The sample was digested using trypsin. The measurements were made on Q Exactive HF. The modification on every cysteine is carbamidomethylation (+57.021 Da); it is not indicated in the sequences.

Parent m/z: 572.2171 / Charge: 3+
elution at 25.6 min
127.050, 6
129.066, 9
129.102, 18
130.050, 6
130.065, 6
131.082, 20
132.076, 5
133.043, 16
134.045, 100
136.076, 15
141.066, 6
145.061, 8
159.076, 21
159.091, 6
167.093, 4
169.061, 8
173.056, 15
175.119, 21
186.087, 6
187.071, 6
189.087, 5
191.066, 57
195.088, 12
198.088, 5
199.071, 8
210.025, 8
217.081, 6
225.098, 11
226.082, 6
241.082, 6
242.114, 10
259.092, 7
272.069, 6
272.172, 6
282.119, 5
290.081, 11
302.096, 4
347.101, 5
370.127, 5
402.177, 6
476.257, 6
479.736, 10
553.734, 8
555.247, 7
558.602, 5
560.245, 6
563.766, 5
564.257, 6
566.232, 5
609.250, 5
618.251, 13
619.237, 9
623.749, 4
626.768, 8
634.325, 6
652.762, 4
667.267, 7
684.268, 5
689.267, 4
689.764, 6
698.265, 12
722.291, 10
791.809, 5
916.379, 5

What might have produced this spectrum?
* GTTYHCKEEECEGD (0.99)

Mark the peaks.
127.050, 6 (none)
129.066, 9 (none)
129.102, 18 (none)
130.050, 6 (none)
130.065, 6 (none)
131.082, 20 (a2)
132.076, 5 (none)
133.043, 16 (imm(C(cam)))
134.045, 100 (y1)
136.076, 15 (imm(Y))
141.066, 6 (b2-H2O)
145.061, 8 (none)
159.076, 21 (b2)
159.091, 6 (none)
167.093, 4 (none)
169.061, 8 (internal-EG-H2O)
173.056, 15 (y2-H2O)
175.119, 21 (none)
186.087, 6 (none)
187.071, 6 (internal-EG)
189.087, 5 (none)
191.066, 57 (y2)
195.088, 12 (none)
198.088, 5 (none)
199.071, 8 (none)
210.025, 8 (none)
217.081, 6 (none)
225.098, 11 (none)
226.082, 6 (none)
241.082, 6 (internal-EE-H2O)
242.114, 10 (b3-H2O)
259.092, 7 (internal-EE)
272.069, 6 (internal-EC-H2O)
272.172, 6 (none)
282.119, 5 (none)
290.081, 11 (internal-EC)
302.096, 4 (y3-H2O)
347.101, 5 (internal-CEG)
370.127, 5 (none)
402.177, 6 (internal-TYH)
476.257, 6 (none)
479.736, 10 (none)
553.734, 8 (b9^2+)
555.247, 7 (none)
558.602, 5 (none)
560.245, 6 (b5)
563.766, 5 (none)
564.257, 6 (none)
566.232, 5 (none)
609.250, 5 (b10-H2O^2+)
618.251, 13 (b10^2+)
619.237, 9 (none)
623.749, 4 (none)
626.768, 8 (none)
634.325, 6 (none)
652.762, 4 (none)
667.267, 7 (none)
684.268, 5 (none)
689.267, 4 (b11-H2O^2+)
689.764, 6 (b11-H2O^2+ M+1)
698.265, 12 (b11^2+)
722.291, 10 (none)
791.809, 5 (none)
916.379, 5 (none)

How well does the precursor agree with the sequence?
Expected m/z 572.2155; deviation +2.8 ppm.